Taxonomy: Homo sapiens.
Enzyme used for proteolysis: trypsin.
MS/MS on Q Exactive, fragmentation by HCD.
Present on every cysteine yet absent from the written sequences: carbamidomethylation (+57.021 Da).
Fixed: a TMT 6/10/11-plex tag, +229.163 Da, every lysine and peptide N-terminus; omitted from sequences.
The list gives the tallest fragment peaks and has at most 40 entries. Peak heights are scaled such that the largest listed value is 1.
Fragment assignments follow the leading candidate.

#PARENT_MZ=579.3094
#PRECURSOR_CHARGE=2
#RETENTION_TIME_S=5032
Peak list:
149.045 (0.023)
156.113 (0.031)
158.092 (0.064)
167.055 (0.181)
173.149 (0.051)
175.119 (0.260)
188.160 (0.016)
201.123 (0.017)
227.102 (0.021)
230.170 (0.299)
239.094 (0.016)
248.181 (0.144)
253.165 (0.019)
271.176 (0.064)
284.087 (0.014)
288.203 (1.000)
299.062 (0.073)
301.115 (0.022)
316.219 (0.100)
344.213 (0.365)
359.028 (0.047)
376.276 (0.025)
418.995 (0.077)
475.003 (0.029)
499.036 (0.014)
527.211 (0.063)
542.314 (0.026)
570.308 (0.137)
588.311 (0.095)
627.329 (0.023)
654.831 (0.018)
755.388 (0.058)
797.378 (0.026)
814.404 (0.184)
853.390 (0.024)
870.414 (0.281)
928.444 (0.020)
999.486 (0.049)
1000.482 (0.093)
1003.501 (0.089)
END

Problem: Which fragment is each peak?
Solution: 175.119 -> y1, 288.203 -> y2, 588.311 -> y5, 814.404 -> y7, 344.213 -> b1, 570.308 -> b3, 627.329 -> b4, 755.388 -> b5, 870.414 -> b6, 158.092 -> y1-NH3, 271.176 -> y2-NH3, 797.378 -> y7-NH3, 853.390 -> b6-NH3, 316.219 -> a1, 542.314 -> a3, 227.102 -> int. PE, 301.115 -> int. GQD, 527.211 -> int. PEGQD, 230.170 -> intact tag

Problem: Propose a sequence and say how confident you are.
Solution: NPEGQDLR
Assignment confidence: very strong, 99%

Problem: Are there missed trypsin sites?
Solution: It has none.

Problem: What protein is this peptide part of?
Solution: Tyrosine-protein kinase Fgr (FGR, P09769), residues 348 to 355.

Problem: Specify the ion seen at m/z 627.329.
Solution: m/z: 627.329 | Ion: b4 | Description: the first 4 residues (NPEG), charge 1+

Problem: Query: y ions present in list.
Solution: y1, y2, y5 and y7.